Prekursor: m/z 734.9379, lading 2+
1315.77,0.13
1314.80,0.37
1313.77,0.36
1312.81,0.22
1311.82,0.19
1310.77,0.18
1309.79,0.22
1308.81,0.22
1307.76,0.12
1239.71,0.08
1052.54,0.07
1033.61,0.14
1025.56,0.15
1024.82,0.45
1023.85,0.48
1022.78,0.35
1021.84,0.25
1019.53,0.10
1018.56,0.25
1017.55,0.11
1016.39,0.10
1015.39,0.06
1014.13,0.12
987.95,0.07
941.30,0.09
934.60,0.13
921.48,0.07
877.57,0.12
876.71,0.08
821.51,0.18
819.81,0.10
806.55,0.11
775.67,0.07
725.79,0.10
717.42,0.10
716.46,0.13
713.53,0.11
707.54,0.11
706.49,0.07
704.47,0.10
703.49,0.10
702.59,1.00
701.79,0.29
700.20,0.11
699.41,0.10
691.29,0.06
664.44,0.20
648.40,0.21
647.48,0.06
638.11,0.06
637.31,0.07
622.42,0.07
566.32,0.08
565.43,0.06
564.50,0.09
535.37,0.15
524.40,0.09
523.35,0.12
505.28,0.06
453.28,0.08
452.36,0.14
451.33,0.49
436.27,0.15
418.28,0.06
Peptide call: [+304.2071]-MVLSPADK[+304.2071]
Chance of being right: 0.99
Alternatives: none
Modifications: a TMTpro tag on the N-terminus and a TMTpro tag on K8 | Molecular formula: C53[13C]14H115N11[15N]4O18S | Calculated mass: 1467.8616 Da | Precursor error: -0.3 ppm | Share of listed intensity explained: 21% | Bond coverage: 6 of 7 | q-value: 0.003 | Protein match: Hemoglobin subunit alpha (HBA1, P69905) | Taxon: Homo sapiens | Precursor neutral mass: 1467.861 Da | Residues the ladder does not order: S4-P5
Assignments:
m/z 451.33: y1 +K[+304.2071]
m/z 566.32: y2 +D
m/z 637.31: y3 +A
m/z 821.51: y5 +SP
m/z 934.60: y6 +L
m/z 1033.61: y7 +V
m/z 436.27: b1 +[+304.2071]-M
m/z 535.37: b2 +V
m/z 648.40: b3 +L
m/z 1018.56: b7
m/z 716.46: y4-H2O
m/z 452.36: y1 isotope
m/z 1019.53: b7 isotope

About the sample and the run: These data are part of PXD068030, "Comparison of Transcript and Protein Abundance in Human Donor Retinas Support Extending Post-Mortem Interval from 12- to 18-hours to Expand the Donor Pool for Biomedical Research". The sample was taken from Homo sapiens. Enzyme: trypsin. Recorded with CID fragmentation (instrument: Orbitrap Eclipse). Fragments were measured at unit resolution, so match them within 0.5 m/z.